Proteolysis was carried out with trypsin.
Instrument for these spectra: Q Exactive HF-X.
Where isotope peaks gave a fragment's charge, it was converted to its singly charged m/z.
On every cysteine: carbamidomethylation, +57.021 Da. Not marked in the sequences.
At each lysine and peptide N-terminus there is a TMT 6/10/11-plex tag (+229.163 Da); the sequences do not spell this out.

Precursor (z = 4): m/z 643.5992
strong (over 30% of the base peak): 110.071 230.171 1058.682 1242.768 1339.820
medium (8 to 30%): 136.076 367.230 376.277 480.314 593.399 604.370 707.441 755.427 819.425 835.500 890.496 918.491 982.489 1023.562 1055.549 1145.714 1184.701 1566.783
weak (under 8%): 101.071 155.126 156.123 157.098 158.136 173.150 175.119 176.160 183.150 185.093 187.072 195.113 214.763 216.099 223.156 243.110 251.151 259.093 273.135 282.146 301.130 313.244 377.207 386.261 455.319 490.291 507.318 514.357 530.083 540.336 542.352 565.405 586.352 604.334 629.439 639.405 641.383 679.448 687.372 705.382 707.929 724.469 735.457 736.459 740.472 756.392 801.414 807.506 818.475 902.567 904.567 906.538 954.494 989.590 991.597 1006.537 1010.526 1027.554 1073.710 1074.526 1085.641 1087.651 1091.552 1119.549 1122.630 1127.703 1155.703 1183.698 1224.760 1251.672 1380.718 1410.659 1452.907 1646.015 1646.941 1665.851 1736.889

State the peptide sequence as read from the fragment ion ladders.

The precursor ion (m/z 643.5992, charge 4+) has a neutral mass of 2570.368 Da.

y series (read from the C-terminus; start 19.018, water plus a proton):
y1 175.119: +156.101 = R
y? 1023.562: +848.443 = a gap of unknown composition
y? 1122.630: +99.068 = V
y? 1251.672: +129.042 = E
y? 1380.718: +129.046 = E
y? 1566.783: +186.065 = a gap, perhaps W, or A + D, or E + G
y? 1665.851: +99.068 = V
y? 1736.889: +71.038 = A
Spacing between the final y ion and MH+: 834.49 = a gap of unknown composition

Start at 1.007 (a proton) and follow the b series from the N-terminus:
b1 367.230: +366.223 = H with the terminal +229.16
b2 480.314: +113.084 = L/I
b3 593.399: +113.085 = L/I
b4 707.441: +114.042 = N
b5 835.500: +128.059 = Q
b6 906.538: +71.038 = A

Partial sequence: HLLNQAV[186.065]EEV[848.443]R. I and L are not distinguished.

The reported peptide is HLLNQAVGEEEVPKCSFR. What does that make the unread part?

- GE: calculated 186.064, observed 186.065
- PK[+229.1629]C[+57.0215]SF: calculated 848.442, observed 848.443
Its calculated mass is 2570.368 Da, and the precursor gives 2570.368.

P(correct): 99%
Peak annotations: 175.119 [y1]; 1023.562 [y6]; 1122.630 [y7]; 1251.672 [y8]; 1380.718 [y9]; 1566.783 [y11]; 1665.851 [y12]; 1736.889 [y13]; 367.230 [b1]; 480.314 [b2]; 593.399 [b3]; 707.441 [b4]; 835.500 [b5]; 906.538 [b6]; 1006.537 [y6-17]; 818.475 [b5-17]; 565.405 [a3]; 679.448 [a4]; 807.506 [a5]; 101.071 [Imm-Q]; 110.071 [Imm-H]; 230.171 [cleaved tag]